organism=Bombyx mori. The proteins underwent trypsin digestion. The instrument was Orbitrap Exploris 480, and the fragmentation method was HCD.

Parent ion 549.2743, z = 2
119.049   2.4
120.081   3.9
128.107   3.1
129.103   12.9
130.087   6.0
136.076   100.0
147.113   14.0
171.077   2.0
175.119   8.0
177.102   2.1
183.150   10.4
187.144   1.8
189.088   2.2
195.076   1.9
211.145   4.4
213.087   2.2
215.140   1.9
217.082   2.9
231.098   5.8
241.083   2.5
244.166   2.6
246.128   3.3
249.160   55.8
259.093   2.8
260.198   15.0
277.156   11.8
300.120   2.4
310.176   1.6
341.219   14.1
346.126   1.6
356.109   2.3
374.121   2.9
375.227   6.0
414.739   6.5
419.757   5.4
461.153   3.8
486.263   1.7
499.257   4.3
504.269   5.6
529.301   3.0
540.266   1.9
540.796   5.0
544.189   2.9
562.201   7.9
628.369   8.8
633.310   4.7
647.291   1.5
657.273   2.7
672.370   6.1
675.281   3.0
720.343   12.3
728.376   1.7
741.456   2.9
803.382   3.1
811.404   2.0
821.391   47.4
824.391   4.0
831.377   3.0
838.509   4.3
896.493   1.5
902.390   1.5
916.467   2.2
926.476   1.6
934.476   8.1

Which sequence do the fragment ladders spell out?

Precursor: m/z 549.2743; charge: 2+; neutral mass: 1096.534 Da.

y ladder, read from the C-terminal end, beginning with water plus a proton (19.018):
y1 147.113: +128.095 = K
y2 260.198: +113.085 = L/I
y3 375.227: +115.029 = D
y4 504.269: +129.042 = E
y5 633.310: +129.041 = E
y6 720.343: +87.033 = S
y7 821.391: +101.048 = T
y8 934.476: +113.085 = L/I
Whole peptide (MH+) minus the last y ion: 163.07 = Y

Assigned peptide YLTSEEDLK, theoretical mass 1096.529 Da. The steps do not tell L from I, so the letters chosen there are not shown by the ladders.

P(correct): 0.99
Peaks accounted for: 129.103 is y1-H2O+; 130.087 is y1-NH3+; 136.076 is imm. Y; 147.113 is y1+; 171.077 is internal-TS-H2O; 187.144 is internal-LT-CO; 189.088 is internal-TS; 215.140 is internal-LT; 217.082 is internal-SE; 231.098 is internal-EE-CO; 241.083 is internal-EE-H2O; 249.160 is a2+; 259.093 is internal-EE; 260.198 is y2+; 277.156 is b2+; 346.126 is internal-SEE; 356.109 is internal-EED-H2O; 374.121 is internal-EED; 375.227 is y3+; 461.153 is internal-SEED; 504.269 is y4+; 540.266 is precursor-H2O++; 633.310 is y5+; 720.343 is y6+; 803.382 is y7-H2O+; 821.391 is y7+; 916.467 is y8-H2O+; 934.476 is y8+